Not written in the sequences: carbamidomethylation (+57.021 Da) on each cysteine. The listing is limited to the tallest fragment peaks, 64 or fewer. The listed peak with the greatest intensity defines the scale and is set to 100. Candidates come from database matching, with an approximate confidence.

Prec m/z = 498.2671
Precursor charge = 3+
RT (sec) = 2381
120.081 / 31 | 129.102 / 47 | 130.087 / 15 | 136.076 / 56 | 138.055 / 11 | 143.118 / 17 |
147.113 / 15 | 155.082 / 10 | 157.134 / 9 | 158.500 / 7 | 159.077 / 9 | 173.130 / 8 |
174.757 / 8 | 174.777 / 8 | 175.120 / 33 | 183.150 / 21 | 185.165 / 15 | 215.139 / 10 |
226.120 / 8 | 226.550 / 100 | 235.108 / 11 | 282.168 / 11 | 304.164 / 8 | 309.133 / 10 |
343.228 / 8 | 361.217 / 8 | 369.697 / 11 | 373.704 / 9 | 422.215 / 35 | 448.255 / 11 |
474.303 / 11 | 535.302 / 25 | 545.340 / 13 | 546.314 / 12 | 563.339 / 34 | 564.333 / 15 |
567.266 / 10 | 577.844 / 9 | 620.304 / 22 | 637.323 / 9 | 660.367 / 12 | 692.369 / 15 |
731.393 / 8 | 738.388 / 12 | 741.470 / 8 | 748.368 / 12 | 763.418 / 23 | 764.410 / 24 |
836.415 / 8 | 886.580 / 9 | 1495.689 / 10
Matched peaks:
ion	m/z
y1	175.12
b3	309.13
b4	422.22
y4	448.26
b5	535.30
y6	620.30
y7	748.37
Leading candidate: HGNLIPLQGDVSSR
Confidence in the match: 99%
Could also be: none in contention
Mods: none; Elemental formula: C63H105N21O21; Theoretical neutral mass: 1491.7794 Da; Share of listed intensity explained: 17%; Cleavages seen: 7 of 13; Observed mass: 1491.779 Da; Order taken from the database: H1-N3, P6-L7, G9-D10, V11-S13

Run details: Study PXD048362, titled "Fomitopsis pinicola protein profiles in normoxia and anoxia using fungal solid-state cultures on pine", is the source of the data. The sample is from Fomitopsis pinicola. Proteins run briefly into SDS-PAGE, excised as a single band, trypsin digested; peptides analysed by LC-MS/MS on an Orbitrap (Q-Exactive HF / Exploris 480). Proteolytic enzyme: trypsin. Run on Orbitrap Exploris 480.